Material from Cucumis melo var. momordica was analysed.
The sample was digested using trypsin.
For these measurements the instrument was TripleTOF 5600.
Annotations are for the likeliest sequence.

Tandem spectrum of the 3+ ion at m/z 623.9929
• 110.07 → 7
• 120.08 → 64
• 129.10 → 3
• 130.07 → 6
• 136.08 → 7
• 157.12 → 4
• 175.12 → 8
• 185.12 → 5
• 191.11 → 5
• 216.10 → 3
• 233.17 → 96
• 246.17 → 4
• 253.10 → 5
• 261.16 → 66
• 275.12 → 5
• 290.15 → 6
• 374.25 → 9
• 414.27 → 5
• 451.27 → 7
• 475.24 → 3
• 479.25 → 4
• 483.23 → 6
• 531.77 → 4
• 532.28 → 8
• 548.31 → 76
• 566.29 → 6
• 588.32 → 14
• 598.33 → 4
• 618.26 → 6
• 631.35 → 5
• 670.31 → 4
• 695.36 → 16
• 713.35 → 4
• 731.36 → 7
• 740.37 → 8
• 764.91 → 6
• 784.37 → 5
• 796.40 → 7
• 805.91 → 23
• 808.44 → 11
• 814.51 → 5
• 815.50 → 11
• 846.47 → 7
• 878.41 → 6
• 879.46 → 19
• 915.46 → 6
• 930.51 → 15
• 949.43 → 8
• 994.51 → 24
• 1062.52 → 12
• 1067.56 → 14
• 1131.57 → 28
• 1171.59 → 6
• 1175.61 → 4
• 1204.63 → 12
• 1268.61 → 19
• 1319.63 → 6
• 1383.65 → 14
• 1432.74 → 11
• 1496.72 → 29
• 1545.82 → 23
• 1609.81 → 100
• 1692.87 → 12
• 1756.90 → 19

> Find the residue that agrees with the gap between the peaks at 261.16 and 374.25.
Observed 113.09, residue mass 113.08, matched to leucine or isoleucine (L/I).

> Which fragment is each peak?
175.12 = y1 +R | 451.27 = y3 +YL | 548.31 = y4 +P | 695.36 = y5 +M[+15.9949] | 808.44 = y6 +L | 994.51 = y8 +DA | 1131.57 = y9 +H | 566.29 = y9 2+ | 1268.61 = y10 +H | 1383.65 = y11 +D | 1496.72 = y12 +L | 1609.81 = y13 +I | 1756.90 = y14 +F | 261.16 = b2 +LF | 374.25 = b3 +I | 1062.52 = b9 | 531.77 = b9 2+ | 1175.61 = b10 +L | 588.32 = b10 2+ | 631.35 = y5-CH4SO | 930.51 = y8-CH4SO | 1067.56 = y9-CH4SO | 1432.74 = y12-CH4SO | 740.37 = y12-NH3 2+ | 1545.82 = y13-CH4SO | 796.40 = y13-H2O 2+ | 233.17 = a2 | 275.12 = HH internal | 110.07 = immonium H | 120.08 = immonium F | 136.08 = immonium Y

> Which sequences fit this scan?
LFILDHHDALM[+15.9949]PYLR
Confidence: 99%

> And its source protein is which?
Lipoxygenase (E6C27_scaffold385G00600, A0A5A7U185), residues 446 to 460; the same sequence is also encoded elsewhere (other genes: 3).

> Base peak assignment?
You are looking at y13 at m/z 1609.81, which corresponds to the last 13 residues (ILDHHDALMPYLR), charge 1+.

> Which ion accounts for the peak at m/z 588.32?
The peak at m/z 588.32 is b10 2+: the first 10 residues (LFILDHHDAL), charge 2+.

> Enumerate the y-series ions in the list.
y1, y3, y4, y5, y6, y8, y9, y10, y11, y12, y13 and y14.